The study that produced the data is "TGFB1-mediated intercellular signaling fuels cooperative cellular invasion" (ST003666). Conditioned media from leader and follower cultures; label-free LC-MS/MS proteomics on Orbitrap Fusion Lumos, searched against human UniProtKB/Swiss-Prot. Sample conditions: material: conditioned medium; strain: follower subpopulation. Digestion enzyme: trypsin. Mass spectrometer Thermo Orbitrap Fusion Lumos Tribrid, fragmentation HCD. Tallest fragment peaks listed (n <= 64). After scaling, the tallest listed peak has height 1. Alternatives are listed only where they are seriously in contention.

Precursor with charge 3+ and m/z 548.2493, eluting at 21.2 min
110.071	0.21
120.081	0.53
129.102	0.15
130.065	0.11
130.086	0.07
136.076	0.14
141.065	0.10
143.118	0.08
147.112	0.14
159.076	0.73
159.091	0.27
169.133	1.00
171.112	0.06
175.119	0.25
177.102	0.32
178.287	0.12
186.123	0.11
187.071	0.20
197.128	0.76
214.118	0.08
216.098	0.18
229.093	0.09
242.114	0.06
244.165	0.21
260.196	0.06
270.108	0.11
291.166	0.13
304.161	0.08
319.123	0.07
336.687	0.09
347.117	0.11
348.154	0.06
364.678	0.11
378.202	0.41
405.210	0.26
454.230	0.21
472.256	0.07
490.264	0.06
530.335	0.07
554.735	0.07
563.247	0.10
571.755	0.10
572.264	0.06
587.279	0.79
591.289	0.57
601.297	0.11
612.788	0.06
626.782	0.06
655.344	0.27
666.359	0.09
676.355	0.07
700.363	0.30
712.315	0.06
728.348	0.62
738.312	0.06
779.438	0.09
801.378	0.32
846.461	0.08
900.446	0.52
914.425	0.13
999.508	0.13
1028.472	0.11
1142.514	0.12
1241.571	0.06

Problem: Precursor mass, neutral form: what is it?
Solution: 1641.726 Da, from (m/z − 1.00728) × 3.

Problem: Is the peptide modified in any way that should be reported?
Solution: No, none to report.

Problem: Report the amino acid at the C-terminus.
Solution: Arginine, symbol R.

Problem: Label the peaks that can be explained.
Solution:
* 110.071 = imm(H)
* 159.076 = a2
* 159.091 = imm(W)
* 175.119 = y1
* 187.071 = b2
* 270.108 = b3-H2O
* 304.161 = y2
* 364.678 = y5 2+
* 405.210 = y3
* 563.247 = y8-NH3 2+
* 571.755 = y8 2+
* 591.289 = y4
* 612.788 = y9-NH3 2+
* 728.348 = y5
* 914.425 = y6
* 1028.472 = y7
* 1142.514 = y8
* 1241.571 = y9

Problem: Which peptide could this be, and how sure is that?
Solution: DATNVNNWHWTER
Assignment confidence: 99%

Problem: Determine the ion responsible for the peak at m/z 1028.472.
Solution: The signal at m/z 1028.472 is annotated y7: the last 7 residues (NWHWTER), charge 1+.

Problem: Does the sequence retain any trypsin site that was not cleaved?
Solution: There are none.